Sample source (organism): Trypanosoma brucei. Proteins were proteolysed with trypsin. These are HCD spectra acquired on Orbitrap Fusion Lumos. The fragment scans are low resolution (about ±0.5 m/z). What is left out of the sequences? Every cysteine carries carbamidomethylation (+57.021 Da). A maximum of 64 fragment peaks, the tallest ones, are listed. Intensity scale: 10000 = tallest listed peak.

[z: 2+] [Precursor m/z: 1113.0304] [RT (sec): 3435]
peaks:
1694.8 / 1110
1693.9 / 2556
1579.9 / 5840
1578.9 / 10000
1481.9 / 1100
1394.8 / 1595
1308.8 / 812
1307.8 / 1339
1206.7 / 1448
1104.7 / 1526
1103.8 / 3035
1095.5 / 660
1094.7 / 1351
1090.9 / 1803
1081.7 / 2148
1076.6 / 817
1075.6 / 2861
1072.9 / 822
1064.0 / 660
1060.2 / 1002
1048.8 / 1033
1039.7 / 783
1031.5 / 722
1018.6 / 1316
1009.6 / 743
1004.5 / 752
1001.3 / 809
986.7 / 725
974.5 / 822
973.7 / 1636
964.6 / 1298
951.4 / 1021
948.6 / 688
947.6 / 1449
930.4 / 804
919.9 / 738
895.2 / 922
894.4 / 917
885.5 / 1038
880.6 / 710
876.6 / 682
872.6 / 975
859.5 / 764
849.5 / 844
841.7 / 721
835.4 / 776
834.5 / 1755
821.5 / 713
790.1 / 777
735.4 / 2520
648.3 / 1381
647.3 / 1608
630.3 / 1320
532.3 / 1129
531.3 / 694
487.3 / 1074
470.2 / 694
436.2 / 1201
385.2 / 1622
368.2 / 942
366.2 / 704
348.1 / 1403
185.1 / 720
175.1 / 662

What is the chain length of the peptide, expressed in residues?
22 amino acid residues.

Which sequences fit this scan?
1) VGNNFDPSSTMGALVSSSAVER [almost certain, 99%]

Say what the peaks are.
y1 175.1; b4-NH3 368.2; b4 385.2; b5 532.3; b6-NH3 630.3; b6 647.3; y7 735.4; y16++ 790.1; y8 834.5; y8 isotope 835.4; y9 947.6; y9 isotope 948.6; y10 1018.6; y11 1075.6; y11 isotope 1076.6; parent-H2O++ 1103.8; y12 1206.7; y13 1307.8; y13 isotope 1308.8; y14 1394.8; y15 1481.9; y16 1578.9; y16 isotope 1579.9; y17 1693.9; y17 isotope 1694.8

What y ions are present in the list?
y1, y7, y8, y9, y10, y11, y12, y13, y14, y15, y16 and y17.

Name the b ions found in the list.
b4, b5 and b6.